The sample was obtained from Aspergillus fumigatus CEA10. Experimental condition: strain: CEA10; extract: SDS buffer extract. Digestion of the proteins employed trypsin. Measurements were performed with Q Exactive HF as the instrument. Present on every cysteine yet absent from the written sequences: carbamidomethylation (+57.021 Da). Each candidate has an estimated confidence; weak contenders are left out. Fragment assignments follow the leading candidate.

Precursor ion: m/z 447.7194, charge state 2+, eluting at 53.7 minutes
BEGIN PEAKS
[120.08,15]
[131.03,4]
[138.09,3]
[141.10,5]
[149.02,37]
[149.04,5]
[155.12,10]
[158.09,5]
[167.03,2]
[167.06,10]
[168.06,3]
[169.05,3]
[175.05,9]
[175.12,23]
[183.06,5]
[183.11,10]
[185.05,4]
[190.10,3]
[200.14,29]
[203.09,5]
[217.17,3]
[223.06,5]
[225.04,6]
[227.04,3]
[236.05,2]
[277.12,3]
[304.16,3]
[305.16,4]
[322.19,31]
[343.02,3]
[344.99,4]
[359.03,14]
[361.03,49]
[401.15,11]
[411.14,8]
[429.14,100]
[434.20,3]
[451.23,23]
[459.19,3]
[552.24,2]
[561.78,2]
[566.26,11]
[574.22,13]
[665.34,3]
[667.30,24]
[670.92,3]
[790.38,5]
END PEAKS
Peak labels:
ion	m/z
y(1) +R	175.12
y(2) +E	304.16
y(3) +F	451.23
y(4) +D	566.26
y(5) +T	667.30
y(1)-NH3	158.09
y(3)-NH3	434.20
a(2)	200.14
imm(F)	120.08
Candidate: NLTDFER
Confidence: secure
Alternative assignments: -
PTMs: none; Formula: C38H59N11O14; Theoretical neutral mass: 893.4243 Da; Precursor error: -0.1 ppm; Explained intensity: 26%; Bond coverage: 5 of 6; From protein: KOW domain-containing protein (KXV57_000914, A0A229WMQ4); Protein positions: 115-121; Protein's organism: Aspergillus fumigatus; Residues whose order the peaks leave open: N1-L2